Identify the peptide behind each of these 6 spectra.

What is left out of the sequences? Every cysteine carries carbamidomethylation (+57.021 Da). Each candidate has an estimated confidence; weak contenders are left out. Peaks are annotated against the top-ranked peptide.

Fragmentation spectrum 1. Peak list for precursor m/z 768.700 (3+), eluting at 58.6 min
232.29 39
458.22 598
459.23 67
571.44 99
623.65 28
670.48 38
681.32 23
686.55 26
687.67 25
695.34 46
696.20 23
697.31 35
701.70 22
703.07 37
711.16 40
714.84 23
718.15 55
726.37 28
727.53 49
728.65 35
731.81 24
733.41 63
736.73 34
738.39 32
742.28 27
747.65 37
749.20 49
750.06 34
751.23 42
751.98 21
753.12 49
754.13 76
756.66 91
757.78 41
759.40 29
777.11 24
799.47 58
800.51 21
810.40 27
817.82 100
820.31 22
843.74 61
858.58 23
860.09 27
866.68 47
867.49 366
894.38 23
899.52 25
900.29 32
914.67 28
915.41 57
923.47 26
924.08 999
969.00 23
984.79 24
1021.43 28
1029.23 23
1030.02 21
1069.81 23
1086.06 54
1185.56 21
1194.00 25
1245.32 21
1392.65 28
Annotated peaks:
ion	m/z
b17^2	924.08
y4	458.22
b16^2	867.49
b15^2	817.82
y5	571.44
y7	799.47
y2	232.29
y6	670.48
y17^2	914.67
b13	1392.65
y7 13C	800.51
Putative peptide: EFVTSGM[Oxidation]YDGAAFLEVLPEGR
Certainty: high, 90%
Calculated mass: 2303.0780 Da

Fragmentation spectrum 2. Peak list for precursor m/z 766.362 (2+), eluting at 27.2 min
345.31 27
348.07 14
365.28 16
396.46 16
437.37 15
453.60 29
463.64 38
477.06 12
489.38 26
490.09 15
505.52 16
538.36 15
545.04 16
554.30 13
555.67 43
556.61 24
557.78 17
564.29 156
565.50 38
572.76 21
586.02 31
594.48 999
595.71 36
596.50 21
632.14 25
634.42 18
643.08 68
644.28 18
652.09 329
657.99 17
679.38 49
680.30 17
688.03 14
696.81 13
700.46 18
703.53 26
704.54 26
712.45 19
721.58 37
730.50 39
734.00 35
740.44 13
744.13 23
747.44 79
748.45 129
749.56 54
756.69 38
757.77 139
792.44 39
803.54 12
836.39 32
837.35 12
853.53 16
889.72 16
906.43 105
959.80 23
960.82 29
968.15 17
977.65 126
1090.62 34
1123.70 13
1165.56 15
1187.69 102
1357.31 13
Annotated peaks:
ion	m/z
y10^2	594.48
y11^2	652.09
y4	564.29
y8	977.65
y7	906.43
y10	1187.69
y5	679.38
y6	792.44
y9	1090.62
b8-NH3	836.39
b3	345.31
y8^2	489.38
y5 13C	680.30
b8-NH3 13C	837.35
Putative peptide: NDDPIANIDTCKR
Certainty: very high, 99%
Calculated mass: 1530.7097 Da

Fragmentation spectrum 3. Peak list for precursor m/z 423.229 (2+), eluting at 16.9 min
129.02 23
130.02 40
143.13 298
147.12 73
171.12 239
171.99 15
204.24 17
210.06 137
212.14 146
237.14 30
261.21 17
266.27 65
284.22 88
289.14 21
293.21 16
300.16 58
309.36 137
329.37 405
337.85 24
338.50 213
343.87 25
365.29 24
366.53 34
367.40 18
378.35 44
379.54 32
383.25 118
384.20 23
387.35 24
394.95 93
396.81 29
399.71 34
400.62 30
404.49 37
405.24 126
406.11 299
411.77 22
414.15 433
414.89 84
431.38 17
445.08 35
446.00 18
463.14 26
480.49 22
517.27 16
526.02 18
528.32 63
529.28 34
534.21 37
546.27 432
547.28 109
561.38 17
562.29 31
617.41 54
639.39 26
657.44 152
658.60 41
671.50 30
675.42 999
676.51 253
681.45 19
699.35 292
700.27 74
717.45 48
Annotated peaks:
ion	m/z
y5	675.42
parent-H2O^2	414.15
y4	546.27
y5-H2O^2	329.37
a2	143.13
b6	699.35
y5 13C	676.51
b2	171.12
y5^2	338.50
y5-H2O	657.44
y3	383.25
y4 13C	547.28
y6^2	394.95
y2	284.22
b6 13C	700.27
y1	147.12
y4-H2O	528.32
b3	300.16
y5-H2O 13C	658.60
b5	562.29
b4	463.14
y3-H2O	365.29
y3 13C	384.20
Putative peptide: GLEYVHK
Certainty: very high, 99%
Calculated mass: 844.4443 Da

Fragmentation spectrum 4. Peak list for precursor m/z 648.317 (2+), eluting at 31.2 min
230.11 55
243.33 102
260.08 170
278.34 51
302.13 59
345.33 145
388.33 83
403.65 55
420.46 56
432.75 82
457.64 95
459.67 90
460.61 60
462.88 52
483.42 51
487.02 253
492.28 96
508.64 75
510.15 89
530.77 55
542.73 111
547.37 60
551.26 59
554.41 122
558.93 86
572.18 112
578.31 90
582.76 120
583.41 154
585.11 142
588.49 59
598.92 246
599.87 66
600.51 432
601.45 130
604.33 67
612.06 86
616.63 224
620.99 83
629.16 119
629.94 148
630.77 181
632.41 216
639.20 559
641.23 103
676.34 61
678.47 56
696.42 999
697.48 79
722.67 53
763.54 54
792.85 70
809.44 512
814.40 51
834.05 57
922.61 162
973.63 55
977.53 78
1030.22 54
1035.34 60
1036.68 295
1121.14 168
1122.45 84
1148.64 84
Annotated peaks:
ion	m/z
y6	696.42
y7	809.44
b5	600.51
y9	1036.68
y10^2	598.92
b2	260.08
y8	922.61
b5-NH3	583.41
y3	345.33
b5 13C	601.45
y4	492.28
y6 13C	697.48
y6-H2O	678.47
Putative peptide: VCNLIGM[Oxidation]M[Oxidation]GLR
Certainty: very high, 99%
Calculated mass: 1294.6196 Da

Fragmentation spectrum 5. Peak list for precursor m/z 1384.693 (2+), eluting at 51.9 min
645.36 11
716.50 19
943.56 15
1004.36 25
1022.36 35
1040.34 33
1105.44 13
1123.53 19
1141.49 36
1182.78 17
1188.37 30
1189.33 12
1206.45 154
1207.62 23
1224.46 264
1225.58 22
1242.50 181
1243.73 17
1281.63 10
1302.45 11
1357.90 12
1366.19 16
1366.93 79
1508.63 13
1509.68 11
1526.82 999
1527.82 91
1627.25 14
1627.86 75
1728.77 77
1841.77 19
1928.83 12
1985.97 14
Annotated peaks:
ion	m/z
y13	1526.82
b12-H2O	1224.46
b12	1242.50
y13 13C	1527.82
y15	1728.77
y14	1627.86
b11	1141.49
b10-H2O	1022.36
b10	1040.34
b11-H2O	1123.53
y8	943.56
y5	645.36
Putative peptide: SAVFQYSGSLTTPPCTQNIAWNVVK
Certainty: high, 90%
Calculated mass: 2767.3640 Da

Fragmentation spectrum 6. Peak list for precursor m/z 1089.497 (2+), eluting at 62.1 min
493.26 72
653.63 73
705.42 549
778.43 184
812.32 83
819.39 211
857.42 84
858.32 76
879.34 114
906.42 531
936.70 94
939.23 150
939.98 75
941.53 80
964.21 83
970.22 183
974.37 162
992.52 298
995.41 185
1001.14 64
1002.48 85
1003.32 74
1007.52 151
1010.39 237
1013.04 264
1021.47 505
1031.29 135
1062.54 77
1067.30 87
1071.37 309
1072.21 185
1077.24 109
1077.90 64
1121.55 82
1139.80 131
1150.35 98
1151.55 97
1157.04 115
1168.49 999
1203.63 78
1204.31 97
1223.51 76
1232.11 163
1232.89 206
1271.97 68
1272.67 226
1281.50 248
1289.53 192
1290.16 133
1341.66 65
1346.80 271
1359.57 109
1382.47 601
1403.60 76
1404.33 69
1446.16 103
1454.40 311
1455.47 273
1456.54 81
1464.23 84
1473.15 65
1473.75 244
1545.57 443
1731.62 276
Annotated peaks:
ion	m/z
y10	1168.49
y12	1382.47
y6	705.42
y8	906.42
y9	1021.47
y13	1545.57
b8-H2O	992.52
y14	1731.62
y11	1281.50
b12	1473.75
b8	1010.39
b10	1272.67
y7	819.39
b6-H2O	778.43
b7-H2O	879.34
b11	1359.57
y15^2	939.98
y4	493.26
b11-H2O	1341.66
Putative peptide: TPTFWYTLFDSNPDNTMK
Certainty: very high, 99%
Calculated mass: 2176.9776 Da

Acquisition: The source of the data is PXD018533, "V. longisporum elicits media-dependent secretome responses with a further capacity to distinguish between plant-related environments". Taxon: Verticillium longisporum. The study compares the secreted proteins (exoproteome) of the vascular plant pathogen Verticillium longisporum grown in different media, including non-plant media, pectin-rich simulated xylem medium and xylem sap extracted from Brassica napus. Pre-grown mycelium was shifted into each medium for four days, and supernatant proteins were analysed by gel-based label-free LC-MS/MS. Sample details: strain: Vl43; material: culture supernatant (exoproteome); medium: simulated xylem medium; time: 4 days in test medium after 4 days pre-culture. Digestion was done with trypsin. Fragmentation was carried out by CID, with LTQ Orbitrap Velos as the instrument. The fragment scans are low resolution (about ±0.5 m/z).